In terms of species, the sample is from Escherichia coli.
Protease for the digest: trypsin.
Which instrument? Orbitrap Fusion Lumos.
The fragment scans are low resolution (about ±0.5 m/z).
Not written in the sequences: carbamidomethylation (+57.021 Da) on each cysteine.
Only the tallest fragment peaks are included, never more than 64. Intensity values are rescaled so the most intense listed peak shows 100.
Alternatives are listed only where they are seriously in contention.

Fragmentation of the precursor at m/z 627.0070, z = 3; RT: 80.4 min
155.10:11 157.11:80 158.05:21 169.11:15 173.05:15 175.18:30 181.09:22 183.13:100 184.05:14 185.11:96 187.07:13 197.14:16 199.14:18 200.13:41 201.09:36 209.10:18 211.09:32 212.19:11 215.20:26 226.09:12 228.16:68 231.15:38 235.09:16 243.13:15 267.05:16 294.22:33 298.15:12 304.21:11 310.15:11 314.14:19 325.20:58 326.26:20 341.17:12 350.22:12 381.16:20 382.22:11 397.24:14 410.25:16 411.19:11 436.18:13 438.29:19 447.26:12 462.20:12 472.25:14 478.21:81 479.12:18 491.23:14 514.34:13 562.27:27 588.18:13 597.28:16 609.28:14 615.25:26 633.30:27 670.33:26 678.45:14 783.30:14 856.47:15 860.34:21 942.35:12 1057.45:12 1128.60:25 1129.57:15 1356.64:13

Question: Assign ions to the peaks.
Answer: {"y(2) +FK": 294.22, "y(3) +S": 381.16, "y(4) +P": 478.21, "y(5) +H": 615.25, "y(7)^2 +QK": 436.18, "y(8) +A": 942.35, "y(8)^2": 472.25, "y(9) +D": 1057.45, "y(10) +A": 1128.60, "y(12)^2 +NL": 678.45, "y(14)^2 +PI": 783.30, "b(2) +LA": 185.11, "b(3) +E": 314.14, "b(12)^2": 633.30, "y(5)-18": 597.28, "a(2)": 157.11, "y(4) isotope": 479.12, "y(10) isotope": 1129.57}

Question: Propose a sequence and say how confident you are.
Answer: LAEPINLADAQKHPSFK (very high, 99%)

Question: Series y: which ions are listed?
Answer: y2, y3, y4, y5, y7, y8, y9, y10, y12 and y14.